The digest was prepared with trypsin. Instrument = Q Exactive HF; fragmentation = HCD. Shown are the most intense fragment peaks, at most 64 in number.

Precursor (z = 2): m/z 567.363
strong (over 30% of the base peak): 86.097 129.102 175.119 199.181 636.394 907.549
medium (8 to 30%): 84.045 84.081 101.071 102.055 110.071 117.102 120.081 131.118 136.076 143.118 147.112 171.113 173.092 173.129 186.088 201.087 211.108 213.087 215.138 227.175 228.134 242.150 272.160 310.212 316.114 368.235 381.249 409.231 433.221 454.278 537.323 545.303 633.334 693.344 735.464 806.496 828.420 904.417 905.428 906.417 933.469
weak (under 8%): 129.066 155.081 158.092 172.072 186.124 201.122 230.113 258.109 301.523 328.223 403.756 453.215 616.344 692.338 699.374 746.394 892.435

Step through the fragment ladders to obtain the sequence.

Neutral precursor mass: 1132.711 Da, from m/z 567.363 at charge 2+.

The y series is read from the C-terminus and starts from water plus a proton (19.018):
y1 175.119: +156.101 = R
y3 409.231: +234.112 = possibly A + Y, or F + S, or H + P (order not shown)
y4 537.323: +128.092 = K
y5 636.394: +99.071 = V
y6 735.464: +99.070 = V
y7 806.496: +71.032 = A
y8 907.549: +101.053 = T
How far from the last y ion to MH+? 226.17 = a gap consistent with L/I + L/I

Series: b; read from: N-terminus; start: a proton (1.007):
b2 227.175: +226.168 = a gap consistent with L/I + L/I
b3 328.223: +101.048 = T

So far the sequence reads [gap 226.168]TAVVK[gap 234.112]R, with masses in place of the unread parts.

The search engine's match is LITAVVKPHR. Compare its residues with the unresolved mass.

226.168: LI, 226.168 by calculation
234.112: PH, 234.112 by calculation
Peptide mass: 1132.708 Da (calculated).

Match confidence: 0.99
Peak annotations: immonium K-NH3 (84.081), immonium L/I (86.097), immonium H (110.071), int AV-CO (143.118), int TA-H2O (155.081), y1-NH3 (158.092), int AV (171.113), int TA (173.092), y1 (175.119), a2 (199.181), int IT (215.138), b2 (227.175), int TAV (272.160), b3-H2O (310.212), b3 (328.223), y6^2 (368.235), b4-H2O (381.249), y7^2 (403.756), y3 (409.231), y8^2 (454.278), y4 (537.323), y5 (636.394), y6 (735.464), y7 (806.496), y8 (907.549)